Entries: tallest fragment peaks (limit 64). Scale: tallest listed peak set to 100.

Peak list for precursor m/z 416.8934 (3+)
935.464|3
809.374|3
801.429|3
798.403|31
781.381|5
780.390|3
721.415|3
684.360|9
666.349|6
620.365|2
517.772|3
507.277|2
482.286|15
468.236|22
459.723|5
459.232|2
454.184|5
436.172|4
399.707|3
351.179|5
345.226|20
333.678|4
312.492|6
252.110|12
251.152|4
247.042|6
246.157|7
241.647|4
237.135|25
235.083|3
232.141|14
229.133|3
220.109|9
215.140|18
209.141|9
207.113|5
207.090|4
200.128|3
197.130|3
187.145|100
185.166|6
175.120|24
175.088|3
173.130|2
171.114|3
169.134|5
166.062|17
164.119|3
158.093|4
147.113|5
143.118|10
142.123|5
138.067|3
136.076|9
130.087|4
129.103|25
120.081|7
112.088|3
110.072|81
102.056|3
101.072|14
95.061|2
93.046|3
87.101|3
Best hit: TLVHNW(ox)HLGR
Probability correct: 0.90
Competing matches: none
Mods: oxidation on W6
Mass error: +4.8 ppm
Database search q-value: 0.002
Protein's organism: Kuenenia stuttgartiensis
Observed mass: 1247.658 Da
Matched peaks:
m/z 110.07: Imm-H
m/z 112.09: Imm-R-NH3
m/z 143.12: internal LG-CO
m/z 158.09: y1-NH3
m/z 171.11: internal LG
m/z 175.12: y1
m/z 187.15: a2
m/z 197.13: b2-H2O
m/z 209.14: internal VH-CO
m/z 215.14: b2
m/z 232.14: y2
m/z 237.14: internal VH
m/z 241.65: y4++
m/z 251.15: internal HL
m/z 252.11: internal HN
m/z 312.49: y7+++
m/z 345.23: y3
m/z 351.18: internal VHN
m/z 399.71: y6++
m/z 454.18: internal HNW(ox)
m/z 459.72: y7-NH3++
m/z 468.24: y7++
m/z 482.29: y4
m/z 517.77: y8++
m/z 684.36: y5
m/z 781.38: y6-NH3
m/z 798.40: y6
m/z 935.46: y7

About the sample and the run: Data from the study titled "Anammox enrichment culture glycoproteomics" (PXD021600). Species in the dataset: Candidatus Kuenenia stuttgartensis and Candidatus Brocadia sapporoensis. Recorded for this sample: material: enrichment culture biomass. The protease used was trypsin. Spectra from Q Exactive, fragmentation method HCD.